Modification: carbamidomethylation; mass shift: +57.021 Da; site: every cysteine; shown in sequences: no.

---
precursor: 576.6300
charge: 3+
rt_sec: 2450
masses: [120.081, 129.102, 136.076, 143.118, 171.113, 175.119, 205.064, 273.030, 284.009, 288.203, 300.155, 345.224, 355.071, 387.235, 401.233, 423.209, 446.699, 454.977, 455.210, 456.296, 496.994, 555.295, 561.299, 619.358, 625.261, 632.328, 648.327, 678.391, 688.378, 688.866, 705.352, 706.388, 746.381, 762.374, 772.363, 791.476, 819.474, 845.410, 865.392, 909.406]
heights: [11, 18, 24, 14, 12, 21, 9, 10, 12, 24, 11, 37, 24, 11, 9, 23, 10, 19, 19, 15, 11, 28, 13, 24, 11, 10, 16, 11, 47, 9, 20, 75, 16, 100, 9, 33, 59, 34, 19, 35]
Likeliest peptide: RISVYSIM(+15.99)GGSTDGLR, almost certain, 99%
Monoisotopic mass: 1726.8672 Da; Error: +0.6 ppm; Cleavages seen: 11 of 15; Protein: Protein transport protein Sec31A (SEC31A, O94979); Taxon: Homo sapiens; Neutral mass: 1726.868 Da; Order not shown by the fragments: R1-V4, T12-D13
Annotation:
762.37 y8
706.39 b6
819.47 b7
688.38 b6-H2O
345.22 y3
909.41 y9
845.41 y9-CH4SO
791.48 a7
555.30 p-CH4SO+++
288.20 y2
619.36 b5
136.08 Y immonium
423.21 y9-CH4SO++
175.12 y1
705.35 y7
455.21 y9++
648.33 y6
456.30 b4
143.12 int GL-CO
561.30 y5
171.11 int GL
678.39 a6
446.70 y9-NH3++
401.23 b7-H2O++
205.06 int M(+15.99)G

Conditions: This one is from Homo sapiens. Fragmented using HCD.